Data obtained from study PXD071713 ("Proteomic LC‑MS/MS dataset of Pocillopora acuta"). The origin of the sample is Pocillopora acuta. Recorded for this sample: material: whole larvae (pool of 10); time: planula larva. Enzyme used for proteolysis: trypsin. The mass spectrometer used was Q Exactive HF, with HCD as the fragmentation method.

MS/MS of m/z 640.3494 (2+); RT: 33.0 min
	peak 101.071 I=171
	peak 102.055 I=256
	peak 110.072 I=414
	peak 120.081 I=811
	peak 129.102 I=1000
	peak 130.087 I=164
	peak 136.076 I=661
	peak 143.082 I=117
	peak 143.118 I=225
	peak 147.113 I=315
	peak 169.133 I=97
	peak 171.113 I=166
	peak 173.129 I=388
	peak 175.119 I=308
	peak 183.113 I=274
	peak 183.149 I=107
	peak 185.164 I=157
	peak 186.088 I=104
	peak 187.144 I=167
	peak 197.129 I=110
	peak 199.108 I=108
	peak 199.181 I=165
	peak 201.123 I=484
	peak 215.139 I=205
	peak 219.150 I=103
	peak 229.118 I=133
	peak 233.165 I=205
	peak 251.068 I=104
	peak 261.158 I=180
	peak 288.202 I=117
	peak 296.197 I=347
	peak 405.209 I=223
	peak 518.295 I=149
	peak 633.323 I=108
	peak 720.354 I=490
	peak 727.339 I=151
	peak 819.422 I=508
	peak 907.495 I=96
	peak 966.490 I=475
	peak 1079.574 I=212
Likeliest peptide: VTLFVSDISGNK (confidence 0.99)
Formula: C57H94N14O19
Theoretical neutral mass: 1278.6820 Da
Precursor mass error: +1.8 ppm
Share of listed intensity explained: 64%
Bond coverage: 9 of 11
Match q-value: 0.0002
Measured neutral mass: 1278.684 Da
Matched peaks: {"y1": 147.113, "y2": 261.158, "y4": 405.209, "y5": 518.295, "y6": 633.323, "y7": 720.354, "y8": 819.422, "y9": 966.490, "y10": 1079.574, "b2": 201.123, "y1-H2O": 129.102, "y1-NH3": 130.087, "b2-H2O": 183.113, "b3-H2O": 296.197, "a2": 173.129, "int TL-CO": 187.144, "int TL-H2O": 197.129, "int TL": 215.139, "int DI": 229.118, "F immonium": 120.081}